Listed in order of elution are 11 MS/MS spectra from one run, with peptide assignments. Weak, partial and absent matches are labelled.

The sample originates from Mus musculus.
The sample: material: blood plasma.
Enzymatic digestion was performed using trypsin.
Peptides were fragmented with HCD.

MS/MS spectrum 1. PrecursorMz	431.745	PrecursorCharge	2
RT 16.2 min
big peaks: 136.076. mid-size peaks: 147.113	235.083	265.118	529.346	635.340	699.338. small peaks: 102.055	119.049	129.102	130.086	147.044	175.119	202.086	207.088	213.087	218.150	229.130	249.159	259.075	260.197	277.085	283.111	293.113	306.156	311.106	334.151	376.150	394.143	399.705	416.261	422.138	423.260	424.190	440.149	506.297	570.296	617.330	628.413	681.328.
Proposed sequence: D[Dehydrated]HVLGLAR [0.90]
Explained intensity: 17%
Matched peaks: 175.12 (y1); 207.09 (a2); 229.13 (y2-NH3); 235.08 (b2); 306.16 (a3); 334.15 (b3); 416.26 (y4); 529.35 (y5); 628.41 (y6)

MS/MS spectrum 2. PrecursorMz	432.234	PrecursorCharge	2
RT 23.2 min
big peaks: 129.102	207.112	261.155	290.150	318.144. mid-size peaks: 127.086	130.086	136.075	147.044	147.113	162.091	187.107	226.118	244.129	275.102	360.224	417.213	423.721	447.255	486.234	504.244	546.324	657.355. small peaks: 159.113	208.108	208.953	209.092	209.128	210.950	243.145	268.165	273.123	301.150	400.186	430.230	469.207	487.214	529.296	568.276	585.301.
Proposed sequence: [Delta:H(2)C(2)]-YQVSVNK [0.90]
Explained intensity: 77%
Matched peaks: 129.10 (y1-H2O); 130.09 (y1-NH3); 136.08 (Y immonium); 147.11 (y1); 159.11 (int(VS-CO)); 162.09 (a1); 187.11 (int(VS)); 243.15 (y2-H2O); 244.13 (y2-NH3); 261.16 (y2); 290.15 (a2); 301.15 (int(SVN)); 318.14 (b2); 360.22 (y3); 400.19 (b3-NH3); 417.21 (b3); 423.72 (parent-NH3++); 430.23 (y4-NH3); 447.26 (y4); 486.23 (b4-H2O); 487.21 (b4-NH3); 504.24 (b4); 529.30 (y5-NH3); 546.32 (y5); 585.30 (b5-H2O); 657.36 (y6-NH3)

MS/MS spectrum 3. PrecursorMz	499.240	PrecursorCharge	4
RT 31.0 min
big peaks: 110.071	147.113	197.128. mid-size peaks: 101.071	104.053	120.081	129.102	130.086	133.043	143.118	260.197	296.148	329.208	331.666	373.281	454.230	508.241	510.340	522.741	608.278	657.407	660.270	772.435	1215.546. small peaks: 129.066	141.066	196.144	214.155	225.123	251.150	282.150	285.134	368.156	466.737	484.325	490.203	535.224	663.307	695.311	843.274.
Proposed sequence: QLTEHAVEGD[Dehydrated]C[Carbamidomethyl]DFHILK [0.65]; else QLTEHAVE[Dehydrated]GDC[Carbamidomethyl]DFHILK [0.20]
Matched peaks for the leading candidate: 101.07 (a1); 110.07 (H immonium); 120.08 (F immonium); 129.10 (y1-H2O); 130.09 (y1-NH3); 133.04 (C(cam) immonium); 147.11 (y1); 214.16 (a2); 225.12 (b2-NH3); 251.15 (int(HI)); 260.20 (y2); 285.13 (int(FH)); 296.15 (b5-H2O++); 329.21 (y5++); 331.67 (b6-H2O++); 368.16 (int(TEH)); 373.28 (y3); 454.23 (b4-H2O); 466.74 (y7++); 508.24 (y13+++); 510.34 (y4); 522.74 (b10-H2O++); 608.28 (y10++); 657.41 (y5); 660.27 (b12-H2O++); 663.31 (b6-NH3); 772.44 (y6); 1215.55 (y10)

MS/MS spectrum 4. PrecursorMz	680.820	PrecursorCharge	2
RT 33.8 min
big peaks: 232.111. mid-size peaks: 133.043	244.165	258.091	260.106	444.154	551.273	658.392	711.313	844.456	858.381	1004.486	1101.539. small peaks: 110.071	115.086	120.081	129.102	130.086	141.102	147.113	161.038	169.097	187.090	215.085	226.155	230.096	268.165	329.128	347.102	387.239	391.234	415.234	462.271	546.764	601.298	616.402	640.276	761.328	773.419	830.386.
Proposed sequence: C[Carbamidomethyl]VPC[Carbamidomethyl]ADPVAFPK [0.99]
Explained intensity: 81%
Matched peaks: 120.08 (F immonium); 129.10 (y1-H2O); 130.09 (y1-NH3); 133.04 (a1); 147.11 (y1); 226.16 (y2-H2O); 230.10 (int(PC[Carbamidomethyl]-CO)); 232.11 (a2); 244.17 (y2); 258.09 (int(PC[Carbamidomethyl])); 260.11 (b2); 268.17 (int(PVA)); 329.13 (int(PC[Carbamidomethyl]A)); 347.10 (int(C[Carbamidomethyl]AD)); 391.23 (y3); 415.23 (int(PVAF)); 444.15 (int(PC[Carbamidomethyl]AD)); 462.27 (y4); 551.27 (y10++); 640.28 (int(PC[Carbamidomethyl]ADPV)); 658.39 (y6); 773.42 (y7); 844.46 (y8); 1004.49 (y9); 1101.54 (y10)

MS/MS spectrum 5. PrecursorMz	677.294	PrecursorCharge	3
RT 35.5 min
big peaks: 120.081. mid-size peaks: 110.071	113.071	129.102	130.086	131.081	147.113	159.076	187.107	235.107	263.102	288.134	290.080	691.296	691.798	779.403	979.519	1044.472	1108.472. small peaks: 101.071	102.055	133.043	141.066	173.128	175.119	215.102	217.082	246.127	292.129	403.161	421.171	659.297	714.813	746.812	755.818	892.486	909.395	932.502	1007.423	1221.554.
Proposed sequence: GTFDVEC[Carbamidomethyl]LTTD[Dehydrated]HYTGGM[Oxidation]K [0.15]; else GTFDVEC[Carbamidomethyl]LTT[Dehydrated]DHYTGGM[Oxidation]K [0.10]; else GTFDVEC[Carbamidomethyl]LTTDHYT[Dehydrated]GGM[Oxidation]K [0.05]
Matched peaks for the leading candidate: 102.06 (E immonium); 110.07 (H immonium); 120.08 (F immonium); 129.10 (y1-H2O); 130.09 (y1-NH3); 131.08 (a2); 133.04 (C(cam) immonium); 141.07 (b2-H2O); 147.11 (y1); 159.08 (b2); 187.11 (int(DV-CO)); 215.10 (int(DV)); 235.11 (int(FD-CO)); 263.10 (int(FD)); 288.13 (b3-H2O); 290.08 (int(EC[Carbamidomethyl])); 403.16 (b4-H2O); 421.17 (b4); 659.30 (y12-CH4SO++); 691.30 (y12++); 691.80 (y12++ iso1); 746.81 (y13-H2O++); 755.82 (y13++); 1007.42 (y9); 1044.47 (y10-CH4SO); 1108.47 (y10); 1221.55 (y11)

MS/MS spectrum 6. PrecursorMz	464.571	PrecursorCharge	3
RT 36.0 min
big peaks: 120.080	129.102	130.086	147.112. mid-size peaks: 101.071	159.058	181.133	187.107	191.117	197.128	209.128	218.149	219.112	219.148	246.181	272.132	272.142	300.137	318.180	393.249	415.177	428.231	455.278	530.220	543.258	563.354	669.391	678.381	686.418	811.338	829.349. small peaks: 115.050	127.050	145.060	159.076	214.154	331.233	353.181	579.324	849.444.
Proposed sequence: [Delta:H(2)C(2)]-C[Carbamidomethyl]LKDGGGDVAFVK [0.90]
Explained intensity: 78%
Matched peaks: 115.05 (int(GG)); 120.08 (F immonium); 129.10 (y1-H2O); 130.09 (y1-NH3); 147.11 (y1); 159.06 (a1); 191.12 (int(AF-CO)); 197.13 (y3++); 219.11 (int(AF)); 246.18 (y2); 272.13 (b4++); 272.14 (a2); 300.14 (b2); 318.18 (int(VAF)); 393.25 (y3); 415.18 (b8++); 428.23 (b3); 543.26 (b4); 563.35 (y5); 678.38 (y6); 811.34 (b8-H2O); 829.35 (b8); 849.44 (y9)

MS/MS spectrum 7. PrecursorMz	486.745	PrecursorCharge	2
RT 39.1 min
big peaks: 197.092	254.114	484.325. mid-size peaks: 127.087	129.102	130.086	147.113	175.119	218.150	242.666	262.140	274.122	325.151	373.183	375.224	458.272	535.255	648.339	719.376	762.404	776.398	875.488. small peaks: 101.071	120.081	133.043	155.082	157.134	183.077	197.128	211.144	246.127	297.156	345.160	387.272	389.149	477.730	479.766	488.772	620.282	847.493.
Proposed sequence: VD[Dehydrated]GALC[Carbamidomethyl]LDK [0.90]
Explained intensity: 63%
Matched peaks: 129.10 (y1-H2O); 130.09 (y1-NH3); 133.04 (C(cam) immonium); 147.11 (y1); 197.09 (b2); 246.13 (int(LC[Carbamidomethyl]-CO)); 254.11 (b3); 262.14 (y2); 274.12 (int(LC[Carbamidomethyl])); 297.16 (a4); 325.15 (b4); 345.16 (int(ALC[Carbamidomethyl])); 375.22 (y3); 389.15 (int(C[Carbamidomethyl]LD)); 535.26 (y4); 648.34 (y5); 719.38 (y6); 776.40 (y7)

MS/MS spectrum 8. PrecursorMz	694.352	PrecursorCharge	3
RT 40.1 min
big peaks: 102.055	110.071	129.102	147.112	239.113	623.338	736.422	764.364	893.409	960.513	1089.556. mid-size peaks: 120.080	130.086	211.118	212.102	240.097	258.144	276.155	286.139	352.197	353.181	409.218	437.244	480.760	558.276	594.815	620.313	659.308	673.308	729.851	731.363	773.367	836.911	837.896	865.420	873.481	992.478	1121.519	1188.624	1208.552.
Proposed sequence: not identified

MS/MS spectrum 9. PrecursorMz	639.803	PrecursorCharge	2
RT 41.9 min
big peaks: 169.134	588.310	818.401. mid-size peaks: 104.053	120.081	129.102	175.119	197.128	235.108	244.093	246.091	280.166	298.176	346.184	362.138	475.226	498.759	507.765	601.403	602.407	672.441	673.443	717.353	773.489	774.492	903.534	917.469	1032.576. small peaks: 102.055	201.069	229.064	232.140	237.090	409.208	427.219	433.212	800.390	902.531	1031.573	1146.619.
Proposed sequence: C[Trioxidation]LPVTELENGR [0.85]
Explained intensity: 61%
Matched peaks: 102.06 (E immonium); 169.13 (int(PV-CO)); 175.12 (y1); 197.13 (int(PV)); 232.14 (y2); 237.09 (a2); 244.09 (int(EN)); 280.17 (int(PVT-H2O)); 298.18 (int(PVT)); 346.18 (y3); 362.14 (b3); 427.22 (int(PVTE)); 475.23 (y4); 498.76 (y9-H2O++); 507.77 (y9++); 588.31 (y5); 717.35 (y6); 800.39 (y7-H2O); 818.40 (y7); 917.47 (y8)

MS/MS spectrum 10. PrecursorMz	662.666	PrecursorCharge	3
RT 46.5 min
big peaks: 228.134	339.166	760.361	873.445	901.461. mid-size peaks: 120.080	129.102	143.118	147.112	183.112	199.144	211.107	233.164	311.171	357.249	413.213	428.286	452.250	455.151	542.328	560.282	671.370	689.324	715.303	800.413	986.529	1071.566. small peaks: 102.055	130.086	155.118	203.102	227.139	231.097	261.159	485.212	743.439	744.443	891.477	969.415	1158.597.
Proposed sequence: IFN[Ammonia-loss]NGADLSGITEENAPLK [0.35]; else IFNN[Ammonia-loss]GADLSGITEENAPLK [0.35]
Matched peaks for the leading candidate: 102.06 (E immonium); 120.08 (F immonium); 129.10 (y1-H2O); 130.09 (y1-NH3); 147.11 (y1); 233.16 (a2); 261.16 (b2); 357.25 (y3); 428.29 (y4); 542.33 (y5); 671.37 (y6); 715.30 (b7); 800.41 (y7); 901.46 (y8); 1071.57 (y10); 1158.60 (y11)

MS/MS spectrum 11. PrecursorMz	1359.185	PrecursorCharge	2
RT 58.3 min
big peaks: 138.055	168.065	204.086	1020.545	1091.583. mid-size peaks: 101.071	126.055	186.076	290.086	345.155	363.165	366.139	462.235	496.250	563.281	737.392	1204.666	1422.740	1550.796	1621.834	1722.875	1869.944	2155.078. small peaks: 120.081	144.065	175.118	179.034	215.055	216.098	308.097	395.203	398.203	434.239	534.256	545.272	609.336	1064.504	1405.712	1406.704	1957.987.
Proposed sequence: FSQVTPTSFTAQW[Dioxidation]IAPSVQLTGYR [0.90]
Explained intensity: 53%
Matched peaks: 101.07 (Q immonium); 120.08 (F immonium); 175.12 (y1); 216.10 (int(SQ)); 345.16 (b3-H2O); 363.17 (b3); 395.20 (y3); 434.24 (a4); 462.24 (b4); 496.25 (y4); 534.26 (int(PTSFT)); 545.27 (b5-H2O); 563.28 (b5); 609.34 (y5); 737.39 (y6); 1020.55 (y9); 1091.58 (y10); 1204.67 (y11); 1405.71 (y12-NH3); 1406.70 (y12-NH3 iso1); 1422.74 (y12); 1550.80 (y13); 1621.83 (y14); 1722.88 (y15); 1869.94 (y16); 2155.08 (y19)